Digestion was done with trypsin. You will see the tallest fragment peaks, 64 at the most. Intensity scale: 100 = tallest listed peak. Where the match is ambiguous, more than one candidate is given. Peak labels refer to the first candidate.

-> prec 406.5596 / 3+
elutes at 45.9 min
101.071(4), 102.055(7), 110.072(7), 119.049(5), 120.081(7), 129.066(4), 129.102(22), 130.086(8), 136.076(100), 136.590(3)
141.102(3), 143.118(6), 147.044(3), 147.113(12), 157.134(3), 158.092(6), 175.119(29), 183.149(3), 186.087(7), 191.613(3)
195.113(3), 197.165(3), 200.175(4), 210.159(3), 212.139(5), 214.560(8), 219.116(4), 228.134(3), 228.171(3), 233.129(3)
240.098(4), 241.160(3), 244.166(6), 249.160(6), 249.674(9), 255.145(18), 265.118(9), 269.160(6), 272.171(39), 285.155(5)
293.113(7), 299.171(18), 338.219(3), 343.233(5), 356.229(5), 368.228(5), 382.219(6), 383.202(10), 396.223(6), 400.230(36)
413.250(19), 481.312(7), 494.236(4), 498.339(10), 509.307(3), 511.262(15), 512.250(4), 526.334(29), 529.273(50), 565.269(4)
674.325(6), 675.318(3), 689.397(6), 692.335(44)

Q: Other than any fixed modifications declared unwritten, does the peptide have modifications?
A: No, none.

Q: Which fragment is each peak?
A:
175.119 → y1
272.171 → y2
136.590 → y2^2+
400.230 → y3
529.273 → y4
692.335 → y5
228.171 → b2
356.229 → b3
413.250 → b4
526.334 → b5
689.397 → b6
158.092 → y1-NH3
255.145 → y2-NH3
382.219 → y3-H2O
383.202 → y3-NH3
511.262 → y4-H2O
512.250 → y4-NH3
674.325 → y5-H2O
210.159 → b2-H2O
338.219 → b3-H2O
396.223 → b4-NH3
509.307 → b5-NH3
200.175 → a2
498.339 → a5
186.087 → int. QG
228.134 → int. VQ
265.118 → int. YE-CO
285.155 → int. VQG
293.113 → int. YE
299.171 → int. QGI
101.071 → imm(Q)
102.055 → imm(E)
136.076 → imm(Y)

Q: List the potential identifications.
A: KVQGIYEQPR
Confidence: almost certain, 99%

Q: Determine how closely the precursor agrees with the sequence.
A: That is an error of +0.5 ppm, since the calculated m/z is 406.5594.